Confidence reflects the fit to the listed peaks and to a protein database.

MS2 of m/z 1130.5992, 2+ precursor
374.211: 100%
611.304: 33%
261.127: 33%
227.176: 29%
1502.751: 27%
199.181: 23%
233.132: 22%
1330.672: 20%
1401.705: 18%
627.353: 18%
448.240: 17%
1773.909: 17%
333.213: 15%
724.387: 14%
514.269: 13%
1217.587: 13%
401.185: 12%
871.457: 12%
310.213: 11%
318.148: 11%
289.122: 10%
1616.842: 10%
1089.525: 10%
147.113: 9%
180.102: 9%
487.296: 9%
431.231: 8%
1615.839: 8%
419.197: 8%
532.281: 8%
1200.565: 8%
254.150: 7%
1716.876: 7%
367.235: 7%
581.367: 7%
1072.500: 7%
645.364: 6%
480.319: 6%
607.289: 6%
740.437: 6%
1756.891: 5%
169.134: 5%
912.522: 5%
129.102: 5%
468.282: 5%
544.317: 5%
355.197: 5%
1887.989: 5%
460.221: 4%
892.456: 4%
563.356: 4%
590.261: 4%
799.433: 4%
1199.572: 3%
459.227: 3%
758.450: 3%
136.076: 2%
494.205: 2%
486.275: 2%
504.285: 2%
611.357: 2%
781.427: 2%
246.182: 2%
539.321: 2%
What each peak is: 147.113 y1 +K, 246.182 y2 +V, 333.213 y3 +S, 448.240 y4 +D, 611.304 y5 +Y, 724.387 y6 +I, 871.457 y7 +F, 1089.525 y8 +W(diox), 1217.587 y9 +Q, 1330.672 y10 +L, 1401.705 y11 +A, 1502.751 y12 +T, 1615.839 y13 +L, 1716.876 y14 +T, 1773.909 y15 +G, 227.176 b2 +II, 374.211 b3 +M(ox), 487.296 b4 +I, 544.317 b5 +G, 645.364 b6 +T, 758.450 b7 +L, 129.102 y1-H2O, 1072.500 y8-NH3, 1199.572 y9-H2O, 1200.565 y9-NH3, 1756.891 y15-NH3, 310.213 b3-CH4SO, 480.319 b5-CH4SO, 581.367 b6-CH4SO, 627.353 b6-H2O, 740.437 b7-H2O, 912.522 b9-H2O, 199.181 a2, 233.132 int IM(ox)-CO, 261.127 int IM(ox), 318.148 int M(ox)IG, 419.197 int M(ox)IGT, 431.231 int IM(ox)IG, 460.221 int LQW(diox), 494.205 int QW(diox)F, 607.289 int LQW(diox)F, 136.076 imm Y, 1616.842 y13 iso1
Candidates, best first: {"IIM(ox)IGTLTALQW(diox)FIYDSVK": "90%"}
Calculated monoisotopic mass: 2259.1861 Da; Error: -1.0 ppm; Intensity explained: 83%; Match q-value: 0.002

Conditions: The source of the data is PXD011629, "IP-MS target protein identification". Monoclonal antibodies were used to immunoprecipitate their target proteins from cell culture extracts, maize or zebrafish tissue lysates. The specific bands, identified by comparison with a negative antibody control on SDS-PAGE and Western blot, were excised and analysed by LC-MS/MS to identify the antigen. The sample: material: SDS-PAGE gel band of immunoprecipitate; treatment: immunoprecipitation with monoclonal antibody; extract: antibody pull-down, in-gel digest. The digesting enzyme was trypsin. Fragmentation | HCD.